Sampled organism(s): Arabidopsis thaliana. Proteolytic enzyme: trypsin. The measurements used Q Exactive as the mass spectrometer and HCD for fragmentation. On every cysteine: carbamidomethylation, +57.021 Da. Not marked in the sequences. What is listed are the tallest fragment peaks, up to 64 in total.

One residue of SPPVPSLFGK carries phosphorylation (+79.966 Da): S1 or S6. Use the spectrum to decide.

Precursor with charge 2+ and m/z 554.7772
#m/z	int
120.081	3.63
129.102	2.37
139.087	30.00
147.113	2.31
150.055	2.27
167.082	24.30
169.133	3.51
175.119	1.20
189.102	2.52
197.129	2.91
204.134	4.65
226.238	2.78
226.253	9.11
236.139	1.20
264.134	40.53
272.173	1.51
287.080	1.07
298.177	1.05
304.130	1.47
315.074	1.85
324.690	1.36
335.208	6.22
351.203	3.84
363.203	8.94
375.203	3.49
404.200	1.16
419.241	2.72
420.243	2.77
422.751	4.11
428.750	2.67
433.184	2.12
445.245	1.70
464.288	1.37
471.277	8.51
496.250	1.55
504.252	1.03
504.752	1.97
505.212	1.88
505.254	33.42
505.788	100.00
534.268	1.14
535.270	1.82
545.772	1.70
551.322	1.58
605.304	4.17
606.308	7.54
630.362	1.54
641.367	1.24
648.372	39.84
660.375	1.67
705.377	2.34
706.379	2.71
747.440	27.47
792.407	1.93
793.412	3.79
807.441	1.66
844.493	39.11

The assignment to S1 agrees with y6 at 648.372, y7 at 747.440 and y8 at 844.493, while the assignment to S6 does not. The site is S1, and the peptide is written S(ph)PPVPSLFGK.

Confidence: 0.99
Annotation: {"120.081": "Imm-F", "129.102": "y1-H2O", "147.113": "y1", "167.082": "b2-H3PO4", "169.133": "internal PV-CO", "197.129": "internal PV", "204.134": "y2", "264.134": "b3-H3PO4", "298.177": "internal PSL", "324.690": "y6^2+", "351.203": "y3", "363.203": "b4-H3PO4", "422.751": "y8^2+", "445.245": "internal PSLF", "464.288": "y4", "471.277": "y9^2+", "505.788": "parent-H3PO4^2+", "545.772": "parent-H2O^2+", "551.322": "y5", "630.362": "y6-H2O", "641.367": "internal PVPSLF", "648.372": "y6", "660.375": "b7-H3PO4", "747.440": "y7", "807.441": "b8-H3PO4", "844.493": "y8"}